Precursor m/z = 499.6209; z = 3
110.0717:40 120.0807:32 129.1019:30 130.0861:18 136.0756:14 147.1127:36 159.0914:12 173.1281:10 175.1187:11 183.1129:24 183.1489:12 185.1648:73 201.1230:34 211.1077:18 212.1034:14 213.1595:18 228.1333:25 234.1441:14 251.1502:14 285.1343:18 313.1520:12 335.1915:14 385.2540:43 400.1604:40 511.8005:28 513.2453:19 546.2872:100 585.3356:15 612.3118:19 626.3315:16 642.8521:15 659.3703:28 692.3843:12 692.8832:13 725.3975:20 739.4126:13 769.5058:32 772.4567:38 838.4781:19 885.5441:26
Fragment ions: -
Suggested sequence: none found

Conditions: Enzymatic digestion was performed using trypsin. Precursors were fragmented using HCD; instrument: Q Exactive HF-X.